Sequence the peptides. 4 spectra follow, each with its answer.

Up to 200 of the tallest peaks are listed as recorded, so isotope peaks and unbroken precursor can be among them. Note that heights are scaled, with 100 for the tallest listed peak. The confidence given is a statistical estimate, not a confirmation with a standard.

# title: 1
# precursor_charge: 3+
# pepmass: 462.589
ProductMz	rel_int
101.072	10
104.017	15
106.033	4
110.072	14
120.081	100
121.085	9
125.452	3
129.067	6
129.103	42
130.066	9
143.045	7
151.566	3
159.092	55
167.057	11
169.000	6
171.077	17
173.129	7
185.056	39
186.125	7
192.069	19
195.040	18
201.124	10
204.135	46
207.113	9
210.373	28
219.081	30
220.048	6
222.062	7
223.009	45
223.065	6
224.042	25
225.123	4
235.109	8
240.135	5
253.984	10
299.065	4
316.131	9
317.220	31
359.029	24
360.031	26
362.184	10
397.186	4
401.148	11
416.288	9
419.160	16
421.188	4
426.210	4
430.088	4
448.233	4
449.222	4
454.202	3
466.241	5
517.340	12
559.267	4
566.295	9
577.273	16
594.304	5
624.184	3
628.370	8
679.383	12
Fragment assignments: 120.081 -> imm F, 204.135 -> y2, 129.103 -> y1-18, 317.220 -> y3, 577.273 -> b5-17, 110.072 -> imm H, 517.340 -> y5, 101.072 -> a1, 362.184 -> b3-17, 416.288 -> y4, 121.085 -> imm F M+1, 628.370 -> y6-17, 186.125 -> y2-18, 594.304 -> b5, 466.241 -> b4, 448.233 -> b4-18, 449.222 -> b4-17, 426.210 -> b7-18^2, 225.123 -> b2-17
Proposed sequence: QLHSQFQTVLGK (prob. 0.99)

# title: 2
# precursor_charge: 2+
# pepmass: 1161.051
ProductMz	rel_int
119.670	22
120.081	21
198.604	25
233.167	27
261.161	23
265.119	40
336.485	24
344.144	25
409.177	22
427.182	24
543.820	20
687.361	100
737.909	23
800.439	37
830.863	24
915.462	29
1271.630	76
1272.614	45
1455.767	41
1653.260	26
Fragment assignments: 687.361 -> y7, 1271.630 -> y12, 1455.767 -> y14, 265.119 -> internal TY, 800.439 -> y8, 915.462 -> y9, 344.144 -> b3, 427.182 -> b4-18
Proposed sequence: EDVTYEEAIENIDIGGPGMLR (prob. 0.90)

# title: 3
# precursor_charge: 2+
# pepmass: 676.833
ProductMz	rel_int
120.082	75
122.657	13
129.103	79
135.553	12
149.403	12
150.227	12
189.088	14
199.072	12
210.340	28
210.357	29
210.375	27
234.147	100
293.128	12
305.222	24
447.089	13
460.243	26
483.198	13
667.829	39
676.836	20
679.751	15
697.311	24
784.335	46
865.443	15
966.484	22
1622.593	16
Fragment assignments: 234.147 -> y2, 129.103 -> y1-18, 667.829 -> prec-18^2, 460.243 -> y4, 966.484 -> y8, 676.836 -> prec^2, 865.443 -> y7
Proposed sequence: EEKTELYPESK (prob. 0.90)

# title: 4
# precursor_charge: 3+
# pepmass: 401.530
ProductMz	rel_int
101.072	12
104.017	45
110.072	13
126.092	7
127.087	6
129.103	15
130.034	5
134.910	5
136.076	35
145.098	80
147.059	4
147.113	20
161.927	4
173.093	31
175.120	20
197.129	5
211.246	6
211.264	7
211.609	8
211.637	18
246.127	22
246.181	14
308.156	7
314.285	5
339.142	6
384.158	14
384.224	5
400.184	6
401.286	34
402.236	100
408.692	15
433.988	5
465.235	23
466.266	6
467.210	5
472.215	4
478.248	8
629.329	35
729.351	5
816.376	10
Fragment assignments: 465.235 -> y8^2, 246.127 -> a2, 175.120 -> y1, 408.692 -> y7^2, 110.072 -> imm H, 816.376 -> y7, 478.248 -> y4, 308.156 -> y5^2, 339.142 -> internal SNH, 729.351 -> y6, 147.059 -> a1
Proposed sequence: C[+71.0371]VLSNHMTAR (prob. 0.90)

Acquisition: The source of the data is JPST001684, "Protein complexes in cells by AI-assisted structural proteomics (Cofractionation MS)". Organism(s): Bacillus subtilis subsp. subtilis str. 168. The peptides come from proteins digested with trypsin. Acquisition instrument: Q Exactive.